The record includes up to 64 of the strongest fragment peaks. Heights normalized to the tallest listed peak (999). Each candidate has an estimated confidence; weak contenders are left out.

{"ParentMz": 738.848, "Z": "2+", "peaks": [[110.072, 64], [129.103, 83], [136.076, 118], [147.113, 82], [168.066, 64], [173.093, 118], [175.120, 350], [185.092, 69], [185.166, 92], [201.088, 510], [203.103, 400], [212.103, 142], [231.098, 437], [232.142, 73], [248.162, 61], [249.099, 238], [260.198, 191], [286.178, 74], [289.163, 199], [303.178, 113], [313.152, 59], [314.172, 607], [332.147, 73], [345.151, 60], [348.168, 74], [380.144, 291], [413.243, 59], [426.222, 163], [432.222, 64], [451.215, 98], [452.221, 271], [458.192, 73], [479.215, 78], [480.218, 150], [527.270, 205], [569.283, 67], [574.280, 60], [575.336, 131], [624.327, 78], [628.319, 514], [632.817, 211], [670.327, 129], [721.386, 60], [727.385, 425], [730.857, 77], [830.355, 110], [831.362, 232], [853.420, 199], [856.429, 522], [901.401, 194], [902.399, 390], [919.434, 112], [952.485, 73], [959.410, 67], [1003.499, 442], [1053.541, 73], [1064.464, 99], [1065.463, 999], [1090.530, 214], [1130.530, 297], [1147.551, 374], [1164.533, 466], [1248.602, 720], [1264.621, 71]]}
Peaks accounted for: y1 (175.120), y3 (303.178), y4 (432.222), y5 (569.283), y6 (670.327), y7 (830.355), y8 (901.401), y9 (1064.464), b2 (201.088), b3 (314.172), b4 (413.243), a2 (173.093), a3 (286.178), immonium H (110.072), immonium Y (136.076)
Rank 1: AEIVYAC(cam)THEGAR
Estimated confidence: 99%
Mods: carbamidomethylation on C7 | Formula: C62H97N19O21S | Theoretical neutral mass: 1475.6827 Da | Backbone bonds with an ion: 10 of 12 | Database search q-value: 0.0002 | Source protein: Glycerol-3-phosphate dehydrogenase (glpD1, A0ABY3Z5Z3) | Location: 475-487

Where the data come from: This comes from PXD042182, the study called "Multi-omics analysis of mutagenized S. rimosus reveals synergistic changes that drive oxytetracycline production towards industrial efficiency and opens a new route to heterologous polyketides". Derived from Streptomyces rimosus subsp. rimosus. Sample details: material: cells. Peptides were produced with trypsin as the protease. The mass spectrometer was Q Exactive HF. Fragments with a clear isotope pattern were recalculated as singly charged ions.